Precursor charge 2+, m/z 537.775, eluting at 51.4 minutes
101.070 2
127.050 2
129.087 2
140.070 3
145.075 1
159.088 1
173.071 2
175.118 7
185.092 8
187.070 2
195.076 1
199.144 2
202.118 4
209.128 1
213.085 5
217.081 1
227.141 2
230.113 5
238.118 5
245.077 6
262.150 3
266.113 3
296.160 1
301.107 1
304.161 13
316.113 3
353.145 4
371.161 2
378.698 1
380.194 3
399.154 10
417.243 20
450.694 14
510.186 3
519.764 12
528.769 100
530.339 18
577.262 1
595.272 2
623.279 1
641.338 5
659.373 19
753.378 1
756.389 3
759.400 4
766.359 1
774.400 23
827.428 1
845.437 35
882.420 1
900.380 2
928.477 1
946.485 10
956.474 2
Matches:
#1 QTADELIER, 99%
Theoretical neutral mass: 1073.5353 Da | Bonds covered: 7 of 8 | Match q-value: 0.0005 | Residues whose order the peaks leave open: E5-L6
Fragment matches:
m/z 101.07: a1
m/z 175.12: y1
m/z 187.07: AD internal
m/z 202.12: a2
m/z 213.09: b2-NH3
m/z 217.08: DE-CO internal
m/z 230.11: b2
m/z 245.08: DE internal
m/z 304.16: y2
m/z 316.11: ADE internal
m/z 378.70: y6-H2O^2
m/z 399.15: b4-NH3
m/z 417.24: y3
m/z 528.77: precursor-H2O^2
m/z 659.37: y5
m/z 753.38: b7-H2O
m/z 756.39: y6-H2O
m/z 774.40: y6
m/z 827.43: y7-H2O
m/z 845.44: y7
m/z 882.42: b8-H2O
m/z 928.48: y8-H2O
m/z 946.49: y8

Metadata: The protein sample was treated with trypsin for digestion. The measurements were made on LTQ Orbitrap Elite.